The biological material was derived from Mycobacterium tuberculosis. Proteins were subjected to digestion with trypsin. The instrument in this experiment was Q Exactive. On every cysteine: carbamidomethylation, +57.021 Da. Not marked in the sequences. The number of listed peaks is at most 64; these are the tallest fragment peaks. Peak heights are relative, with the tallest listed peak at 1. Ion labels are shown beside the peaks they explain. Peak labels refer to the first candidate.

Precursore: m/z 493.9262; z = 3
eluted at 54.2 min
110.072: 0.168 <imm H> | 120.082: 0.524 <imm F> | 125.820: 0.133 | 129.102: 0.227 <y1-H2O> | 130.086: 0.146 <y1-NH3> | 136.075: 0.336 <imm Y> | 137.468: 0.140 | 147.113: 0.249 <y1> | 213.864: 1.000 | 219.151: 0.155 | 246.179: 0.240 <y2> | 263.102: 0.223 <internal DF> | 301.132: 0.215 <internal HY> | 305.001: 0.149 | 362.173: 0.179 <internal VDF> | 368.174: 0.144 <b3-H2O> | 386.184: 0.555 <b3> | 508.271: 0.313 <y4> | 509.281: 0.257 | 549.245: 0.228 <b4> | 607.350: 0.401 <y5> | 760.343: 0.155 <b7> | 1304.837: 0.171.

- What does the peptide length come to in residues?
  13 residues.

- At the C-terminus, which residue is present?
  Residue: lysine (K).

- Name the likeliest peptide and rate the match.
  TFHYPGGLVDFVK (99%)

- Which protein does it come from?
  DNA gyrase subunit B (gyrB, P9WG45), residues 250 to 262.

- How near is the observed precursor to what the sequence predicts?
  Using the theoretical m/z of 493.9259, one obtains an error of +0.7 ppm.

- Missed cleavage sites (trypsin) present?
  None present.

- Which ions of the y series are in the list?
  y1, y2, y4 and y5.